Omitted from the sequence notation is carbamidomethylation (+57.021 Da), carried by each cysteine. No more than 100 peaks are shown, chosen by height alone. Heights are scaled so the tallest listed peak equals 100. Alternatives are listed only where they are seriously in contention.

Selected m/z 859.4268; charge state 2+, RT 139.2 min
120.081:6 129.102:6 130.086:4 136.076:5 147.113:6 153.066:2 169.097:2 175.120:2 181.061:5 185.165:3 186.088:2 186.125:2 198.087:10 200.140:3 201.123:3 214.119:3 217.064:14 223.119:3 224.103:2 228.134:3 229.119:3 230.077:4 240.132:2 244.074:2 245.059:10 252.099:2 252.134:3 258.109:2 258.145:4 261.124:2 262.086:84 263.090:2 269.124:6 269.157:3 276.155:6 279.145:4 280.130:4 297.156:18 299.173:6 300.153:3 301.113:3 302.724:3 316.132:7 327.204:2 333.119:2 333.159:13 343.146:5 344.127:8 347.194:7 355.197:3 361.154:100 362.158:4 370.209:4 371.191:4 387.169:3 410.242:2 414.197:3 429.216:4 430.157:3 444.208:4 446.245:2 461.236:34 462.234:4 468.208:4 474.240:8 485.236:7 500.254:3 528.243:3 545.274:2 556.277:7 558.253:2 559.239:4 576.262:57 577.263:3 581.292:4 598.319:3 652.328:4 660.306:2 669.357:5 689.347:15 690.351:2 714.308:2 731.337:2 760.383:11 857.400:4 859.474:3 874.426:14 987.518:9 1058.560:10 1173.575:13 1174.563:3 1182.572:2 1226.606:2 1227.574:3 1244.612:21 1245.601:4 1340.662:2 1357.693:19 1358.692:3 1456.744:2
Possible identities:
* M[+15.9949]NVLADALNAIN[+0.9840]NAEK [98%]
PTMs: oxidation on M1 and deamidation on N12
Formula: C71H120N20O27S
Precursor error: +2.2 ppm
Explained intensity: 80%
Backbone bonds with an ion: 14 of 15
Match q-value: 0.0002
Identified fragments: y1 (147.113); y2 (276.155); y3 (347.194); y4 (461.236); y5 (576.262); y6 (689.347); y7 (760.383); y8 (874.426); y9 (987.518); y10 (1058.560); y11 (1173.575); y12 (1244.612); y13 (1357.693); b2 (262.086); b3 (361.154); b4 (474.240); b5 (545.274); b6 (660.306); b7 (731.337); y1-H2O (129.102); y1-NH3 (130.086); y2-H2O (258.145); y4-NH3 (444.208); y5-H2O (558.253); y5-NH3 (559.239); y8-NH3 (857.400); y12-H2O (1226.606); y12-NH3 (1227.574); y13-NH3 (1340.662); b2-CH4SO (198.087); b2-H2O (244.074); b2-NH3 (245.059); b3-CH4SO (297.156); b3-H2O (343.146); b3-NH3 (344.127); b4-CH4SO (410.242); b5-NH3 (528.243); b7-NH3 (714.308); a3 (333.159); a4 (446.245); internal NA (186.088); internal NV-CO (186.125); internal LN-CO (200.140); internal IN[+0.9840]-CO (201.123); internal NV (214.119); internal LN (228.134); internal IN[+0.9840] (229.119); internal N[+0.9840]N (230.077); internal ADA (258.109); internal ALN (299.173); internal LAD (300.153); internal N[+0.9840]NA (301.113); internal NVL (327.204); internal ALNA (370.209); internal LADA (371.191); internal DALN (414.197); internal N[+0.9840]NAE (430.157); b2+i (263.090); b3+i (362.158); y5+i (577.263); y6+i (690.351); y13+i (1358.692)

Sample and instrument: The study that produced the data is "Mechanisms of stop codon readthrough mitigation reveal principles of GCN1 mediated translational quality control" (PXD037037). Species listed for the study: Caenorhabditis elegans and Homo sapiens. Proteolytic enzyme: trypsin. How were the spectra acquired? On Q Exactive HF, using HCD.